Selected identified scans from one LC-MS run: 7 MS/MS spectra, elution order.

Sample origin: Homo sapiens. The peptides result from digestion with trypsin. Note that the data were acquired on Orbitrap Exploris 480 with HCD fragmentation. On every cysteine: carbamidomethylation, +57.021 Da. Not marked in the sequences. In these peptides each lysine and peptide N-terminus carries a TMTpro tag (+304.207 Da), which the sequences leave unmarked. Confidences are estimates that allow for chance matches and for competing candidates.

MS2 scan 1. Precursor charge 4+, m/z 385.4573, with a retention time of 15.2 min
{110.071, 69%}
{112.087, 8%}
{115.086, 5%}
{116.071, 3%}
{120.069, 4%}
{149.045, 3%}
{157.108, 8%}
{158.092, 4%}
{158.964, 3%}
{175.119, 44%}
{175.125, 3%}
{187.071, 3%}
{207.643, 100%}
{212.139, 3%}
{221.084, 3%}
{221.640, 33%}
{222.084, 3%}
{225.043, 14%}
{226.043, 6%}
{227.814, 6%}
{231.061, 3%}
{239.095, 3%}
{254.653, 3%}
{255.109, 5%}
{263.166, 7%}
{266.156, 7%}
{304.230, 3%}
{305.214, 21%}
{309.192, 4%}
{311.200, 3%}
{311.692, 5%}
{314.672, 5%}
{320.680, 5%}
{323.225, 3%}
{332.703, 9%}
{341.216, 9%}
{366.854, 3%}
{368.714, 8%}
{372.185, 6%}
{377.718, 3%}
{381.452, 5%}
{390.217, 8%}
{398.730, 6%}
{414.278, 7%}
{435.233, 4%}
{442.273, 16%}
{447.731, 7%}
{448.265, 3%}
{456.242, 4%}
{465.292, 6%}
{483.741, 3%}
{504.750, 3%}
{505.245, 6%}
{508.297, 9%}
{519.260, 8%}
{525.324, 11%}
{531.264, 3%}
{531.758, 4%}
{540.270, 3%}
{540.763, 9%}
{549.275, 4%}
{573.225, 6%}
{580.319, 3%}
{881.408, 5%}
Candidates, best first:
  HADDDRPPRR 99%
Modified residues: only the fixed ones
Calculated monoisotopic mass: 1537.8034 Da
Share of listed intensity explained: 58%
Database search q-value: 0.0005
From protein: Eukaryotic translation initiation factor 3 subunit A (EIF3A, Q14152)
Observed mass: 1537.800 Da
Order not shown by the fragments: A2-D3, P7-R9
Annotation: {"immonium H": 110.071, "immonium R-NH3": 112.087, "y1-H2O": 157.108, "y1-NH3": 158.092, "y1": 175.119, "int. AD": 187.071, "b1²⁺": 221.640, "y5³⁺": 227.814, "int. DD": 231.061, "y4-NH3²⁺": 254.653, "y4²⁺": 263.166, "y6³⁺": 266.156, "intact tag": 305.214, "b3²⁺": 314.672, "y5-NH3²⁺": 332.703, "y5²⁺": 341.216, "b4²⁺": 372.185, "y6-NH3²⁺": 390.217, "y6²⁺": 398.730, "a1": 414.278, "b1": 442.273, "y7-NH3²⁺": 447.731, "y7²⁺": 456.242, "y8-H2O²⁺": 504.750, "y8-NH3²⁺": 505.245, "y4-NH3": 508.297, "y4": 525.324, "y9-H2O²⁺": 540.270, "y9-NH3²⁺": 540.763, "y9²⁺": 549.275}

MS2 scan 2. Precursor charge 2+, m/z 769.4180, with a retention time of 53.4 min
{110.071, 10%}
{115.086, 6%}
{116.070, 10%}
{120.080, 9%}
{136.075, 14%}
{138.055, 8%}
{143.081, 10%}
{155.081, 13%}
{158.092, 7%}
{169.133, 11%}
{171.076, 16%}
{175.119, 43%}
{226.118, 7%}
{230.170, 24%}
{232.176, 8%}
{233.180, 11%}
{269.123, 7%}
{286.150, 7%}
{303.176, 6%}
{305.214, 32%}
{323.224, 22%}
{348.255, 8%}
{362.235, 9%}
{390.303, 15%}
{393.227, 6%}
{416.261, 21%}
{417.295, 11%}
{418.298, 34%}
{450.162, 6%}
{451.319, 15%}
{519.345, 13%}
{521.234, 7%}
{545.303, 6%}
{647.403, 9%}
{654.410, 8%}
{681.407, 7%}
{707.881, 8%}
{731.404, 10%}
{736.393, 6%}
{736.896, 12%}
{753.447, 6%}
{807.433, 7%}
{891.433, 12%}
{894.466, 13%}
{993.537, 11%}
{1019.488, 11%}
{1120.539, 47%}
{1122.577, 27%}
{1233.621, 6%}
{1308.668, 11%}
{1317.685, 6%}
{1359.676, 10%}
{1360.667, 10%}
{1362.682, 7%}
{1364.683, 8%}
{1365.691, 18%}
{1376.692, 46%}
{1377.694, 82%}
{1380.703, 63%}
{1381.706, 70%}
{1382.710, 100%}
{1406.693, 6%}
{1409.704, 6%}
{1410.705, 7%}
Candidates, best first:
  ITQCSVEIQR 99%
Modified residues: only the fixed ones
Calculated monoisotopic mass: 1536.8255 Da
Share of listed intensity explained: 31%
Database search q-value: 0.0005
From protein: Syntaxin-7 (STX7, O15400)
Observed mass: 1536.821 Da
Order not shown by the fragments: none
Annotation: {"y1-NH3": 158.092, "y1": 175.119, "y2-NH3": 286.150, "y2": 303.176, "intact tag": 305.214, "a1": 390.303, "y3": 416.261, "b1": 418.298, "b2": 519.345, "y4": 545.303, "b3": 647.403, "y6": 731.404, "b4": 807.433, "y7": 891.433, "b5": 894.466, "b6": 993.537, "y8": 1019.488, "y9": 1120.539, "b7": 1122.577}

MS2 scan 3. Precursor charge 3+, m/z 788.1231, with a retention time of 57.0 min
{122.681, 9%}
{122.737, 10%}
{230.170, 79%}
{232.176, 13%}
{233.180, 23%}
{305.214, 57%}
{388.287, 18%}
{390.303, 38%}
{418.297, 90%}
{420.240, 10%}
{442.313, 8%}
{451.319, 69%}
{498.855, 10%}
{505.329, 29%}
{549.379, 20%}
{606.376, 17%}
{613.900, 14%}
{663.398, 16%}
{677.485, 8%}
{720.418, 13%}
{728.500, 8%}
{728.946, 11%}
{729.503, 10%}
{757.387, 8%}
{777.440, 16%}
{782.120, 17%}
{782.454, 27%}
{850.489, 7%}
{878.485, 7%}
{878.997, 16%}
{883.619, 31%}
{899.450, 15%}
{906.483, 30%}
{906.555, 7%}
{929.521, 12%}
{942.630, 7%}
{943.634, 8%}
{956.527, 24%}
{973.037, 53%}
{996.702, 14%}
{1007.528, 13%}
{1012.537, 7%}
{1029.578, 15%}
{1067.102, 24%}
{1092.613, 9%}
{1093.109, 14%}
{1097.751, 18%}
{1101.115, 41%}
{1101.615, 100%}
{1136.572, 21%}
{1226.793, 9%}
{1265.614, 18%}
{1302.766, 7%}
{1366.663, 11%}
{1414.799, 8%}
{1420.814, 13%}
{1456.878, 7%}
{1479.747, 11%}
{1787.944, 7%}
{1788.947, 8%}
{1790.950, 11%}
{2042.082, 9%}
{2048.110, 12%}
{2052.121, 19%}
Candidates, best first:
  ISTGGGETEETLKK 99%
Modified residues: only the fixed ones
Calculated monoisotopic mass: 2361.3573 Da
Share of listed intensity explained: 58%
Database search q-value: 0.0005
From protein: Periostin (POSTN, Q15063)
Observed mass: 2361.347 Da
Order not shown by the fragments: none
Annotation: {"intact tag": 305.214, "a1": 390.303, "b1": 418.297, "y2²⁺": 442.313, "y1": 451.319, "y3²⁺": 498.855, "b2": 505.329, "y4²⁺": 549.379, "b3": 606.376, "y5²⁺": 613.900, "b4": 663.398, "b5": 720.418, "y7²⁺": 728.946, "b6": 777.440, "precursor-H2O³⁺": 782.120, "precursor-NH3³⁺": 782.454, "y10²⁺": 850.489, "a7": 878.485, "y11²⁺": 878.997, "y2": 883.619, "b7": 906.483, "y12²⁺": 929.521, "b13²⁺": 956.527, "y13²⁺": 973.037, "y3": 996.702, "b8": 1007.528, "y4": 1097.751, "b9": 1136.572, "y5": 1226.793, "b10": 1265.614, "b11": 1366.663, "y7": 1456.878, "b12": 1479.747}

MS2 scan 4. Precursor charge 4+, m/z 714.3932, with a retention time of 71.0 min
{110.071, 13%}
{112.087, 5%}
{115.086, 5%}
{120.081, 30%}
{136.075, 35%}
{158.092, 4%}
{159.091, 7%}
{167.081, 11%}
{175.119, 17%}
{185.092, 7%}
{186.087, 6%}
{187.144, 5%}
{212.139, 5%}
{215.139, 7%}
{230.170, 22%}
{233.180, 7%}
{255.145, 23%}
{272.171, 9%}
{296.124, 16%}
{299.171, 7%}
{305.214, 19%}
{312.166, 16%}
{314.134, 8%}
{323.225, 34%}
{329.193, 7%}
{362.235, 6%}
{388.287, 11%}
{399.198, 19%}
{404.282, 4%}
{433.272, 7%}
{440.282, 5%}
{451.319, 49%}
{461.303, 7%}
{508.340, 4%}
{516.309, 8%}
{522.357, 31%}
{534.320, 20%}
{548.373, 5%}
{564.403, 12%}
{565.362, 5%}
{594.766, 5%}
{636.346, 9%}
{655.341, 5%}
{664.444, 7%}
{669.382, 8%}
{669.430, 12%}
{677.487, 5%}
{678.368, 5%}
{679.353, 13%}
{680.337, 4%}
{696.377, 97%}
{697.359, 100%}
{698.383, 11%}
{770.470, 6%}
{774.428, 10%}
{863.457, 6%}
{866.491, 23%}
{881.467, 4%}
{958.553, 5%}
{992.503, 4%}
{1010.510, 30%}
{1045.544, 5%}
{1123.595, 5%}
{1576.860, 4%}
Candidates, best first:
  GATYPSEIPKEDSTTFAK 99%
Modified residues: only the fixed ones
Calculated monoisotopic mass: 2853.5582 Da
Share of listed intensity explained: 37%
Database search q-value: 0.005
From protein: LIM domain only protein 7 (LMO7, Q8WWI1)
Observed mass: 2853.544 Da
Order not shown by the fragments: Y4-S6, P9-D12, S13-T14
Annotation: {"immonium F": 120.081, "immonium Y": 136.075, "int. PSE-H2O": 296.124, "intact tag": 305.214, "int. PSE": 314.134, "b1": 362.235, "b2": 433.272, "y1": 451.319, "b3-H2O": 516.309, "y2": 522.357, "b3": 534.320, "y3": 669.430, "y4": 770.470, "y15³⁺": 774.428, "b6-H2O": 863.457, "y10²⁺": 866.491, "b6": 881.467, "y6": 958.553, "b7-H2O": 992.503, "b7": 1010.510, "b8": 1123.595}

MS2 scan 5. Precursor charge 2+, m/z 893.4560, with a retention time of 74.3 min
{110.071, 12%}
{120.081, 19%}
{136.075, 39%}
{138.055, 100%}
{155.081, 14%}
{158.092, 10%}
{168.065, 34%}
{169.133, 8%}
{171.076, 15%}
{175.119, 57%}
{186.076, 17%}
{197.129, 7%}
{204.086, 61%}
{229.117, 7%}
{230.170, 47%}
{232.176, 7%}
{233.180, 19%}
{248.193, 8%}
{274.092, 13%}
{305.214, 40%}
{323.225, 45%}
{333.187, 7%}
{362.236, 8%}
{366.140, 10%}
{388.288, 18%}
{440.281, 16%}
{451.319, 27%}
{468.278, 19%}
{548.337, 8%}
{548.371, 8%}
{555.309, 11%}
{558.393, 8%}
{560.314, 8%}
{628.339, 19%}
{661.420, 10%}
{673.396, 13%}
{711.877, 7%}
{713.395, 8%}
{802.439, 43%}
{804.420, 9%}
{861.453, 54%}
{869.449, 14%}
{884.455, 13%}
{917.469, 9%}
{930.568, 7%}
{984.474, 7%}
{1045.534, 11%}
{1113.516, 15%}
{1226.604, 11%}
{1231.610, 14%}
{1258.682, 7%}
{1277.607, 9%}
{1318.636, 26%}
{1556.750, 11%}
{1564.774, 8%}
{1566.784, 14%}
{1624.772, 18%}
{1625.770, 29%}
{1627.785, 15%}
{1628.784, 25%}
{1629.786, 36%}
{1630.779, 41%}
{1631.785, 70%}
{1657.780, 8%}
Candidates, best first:
  YSWQDEIVQGTR 99%
Modified residues: only the fixed ones
Calculated monoisotopic mass: 1784.9018 Da
Share of listed intensity explained: 30%
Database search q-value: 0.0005
From protein: Synemin (SYNM, O15061)
Observed mass: 1784.897 Da
Order not shown by the fragments: V8-Q9, G10-T11
Annotation: {"immonium Y": 136.075, "y1-NH3": 158.092, "y1": 175.119, "intact tag": 305.214, "y3": 333.187, "a1": 440.281, "b1": 468.278, "b2": 555.309, "y5": 560.314, "y6": 673.396, "a3": 713.395, "y7": 802.439, "b4": 869.449, "precursor-H2O²⁺": 884.455, "y8": 917.469, "b5": 984.474, "y9": 1045.534, "b6": 1113.516, "b7": 1226.604, "y10": 1231.610, "y11": 1318.636}

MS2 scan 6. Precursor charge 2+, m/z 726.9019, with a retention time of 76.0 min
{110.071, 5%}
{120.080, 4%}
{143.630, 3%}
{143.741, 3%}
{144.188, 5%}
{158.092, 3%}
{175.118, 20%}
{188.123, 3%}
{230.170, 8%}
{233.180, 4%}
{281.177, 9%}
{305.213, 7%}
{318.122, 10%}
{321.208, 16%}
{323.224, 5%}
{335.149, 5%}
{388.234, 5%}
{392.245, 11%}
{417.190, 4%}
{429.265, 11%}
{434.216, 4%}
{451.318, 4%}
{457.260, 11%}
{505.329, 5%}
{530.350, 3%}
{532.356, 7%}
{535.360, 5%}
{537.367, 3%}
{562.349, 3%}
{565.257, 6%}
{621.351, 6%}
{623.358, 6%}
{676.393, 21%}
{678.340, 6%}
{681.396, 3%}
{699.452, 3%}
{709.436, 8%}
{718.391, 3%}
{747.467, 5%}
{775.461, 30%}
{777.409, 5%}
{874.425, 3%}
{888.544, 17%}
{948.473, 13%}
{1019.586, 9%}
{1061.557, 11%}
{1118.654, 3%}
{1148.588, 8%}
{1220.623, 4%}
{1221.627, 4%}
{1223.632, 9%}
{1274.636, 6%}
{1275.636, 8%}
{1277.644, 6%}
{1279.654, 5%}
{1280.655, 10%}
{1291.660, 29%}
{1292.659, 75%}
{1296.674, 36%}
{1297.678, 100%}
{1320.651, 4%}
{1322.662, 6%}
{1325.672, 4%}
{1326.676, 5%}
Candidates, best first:
  SLGNVIMVCR 99%
Modified residues: only the fixed ones
Calculated monoisotopic mass: 1451.7913 Da
Share of listed intensity explained: 31%
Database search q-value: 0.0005
From protein: Complement factor H (CFH, P08603)
Observed mass: 1451.789 Da
Order not shown by the fragments: none
Annotation: {"y1-NH3": 158.092, "y1": 175.118, "intact tag": 305.213, "y2-NH3": 318.122, "y2": 335.149, "b1": 392.245, "y3-NH3": 417.190, "y3": 434.216, "b2": 505.329, "b3": 562.349, "y4": 565.257, "b4": 676.393, "y5": 678.340, "precursor-NH3²⁺": 718.391, "a5": 747.467, "b5": 775.461, "y6": 777.409, "y7-NH3": 874.425, "b6": 888.544, "y8": 948.473, "b7": 1019.586, "y9": 1061.557, "b8": 1118.654}

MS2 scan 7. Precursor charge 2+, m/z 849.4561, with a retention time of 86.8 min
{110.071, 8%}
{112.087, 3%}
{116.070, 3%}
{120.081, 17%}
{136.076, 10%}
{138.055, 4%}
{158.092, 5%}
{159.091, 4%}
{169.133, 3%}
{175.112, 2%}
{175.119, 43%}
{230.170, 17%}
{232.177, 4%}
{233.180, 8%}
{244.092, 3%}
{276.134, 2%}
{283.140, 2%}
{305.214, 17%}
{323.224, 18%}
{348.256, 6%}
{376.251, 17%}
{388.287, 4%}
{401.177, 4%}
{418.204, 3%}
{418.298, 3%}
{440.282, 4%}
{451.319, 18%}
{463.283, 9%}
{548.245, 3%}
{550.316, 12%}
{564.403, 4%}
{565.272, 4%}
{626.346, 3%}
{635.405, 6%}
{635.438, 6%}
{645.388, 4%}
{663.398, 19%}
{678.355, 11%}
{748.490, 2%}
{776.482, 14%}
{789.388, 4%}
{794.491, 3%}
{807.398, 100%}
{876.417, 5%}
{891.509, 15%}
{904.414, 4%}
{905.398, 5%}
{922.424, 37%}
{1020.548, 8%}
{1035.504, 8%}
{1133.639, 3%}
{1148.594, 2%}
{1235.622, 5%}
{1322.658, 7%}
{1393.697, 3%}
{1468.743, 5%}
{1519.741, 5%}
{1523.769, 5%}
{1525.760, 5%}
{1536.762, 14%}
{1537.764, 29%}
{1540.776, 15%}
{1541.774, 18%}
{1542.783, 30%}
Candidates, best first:
  ASSIIDELFQDR 99%
Modified residues: only the fixed ones
Calculated monoisotopic mass: 1696.8957 Da
Share of listed intensity explained: 60%
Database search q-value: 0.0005
From protein: Clusterin (CLU, P10909)
Observed mass: 1696.898 Da
Order not shown by the fragments: Q10-D11
Annotation: {"immonium R-NH3": 112.087, "immonium F": 120.081, "y1-NH3": 158.092, "y1": 175.119, "int. QD": 244.092, "int. FQ": 276.134, "intact tag": 305.214, "a1": 348.256, "b1": 376.251, "y3-NH3": 401.177, "y3": 418.204, "b2": 463.283, "y4-NH3": 548.245, "b3": 550.316, "y4": 565.272, "a4": 635.405, "b4-H2O": 645.388, "b4": 663.398, "y5": 678.355, "a5": 748.490, "b5": 776.482, "y6-H2O": 789.388, "y6": 807.398, "b6": 891.509, "y7-H2O": 904.414, "y7-NH3": 905.398, "y7": 922.424, "b7": 1020.548, "y8": 1035.504, "b8": 1133.639, "y9": 1148.594, "y10": 1235.622, "y11": 1322.658}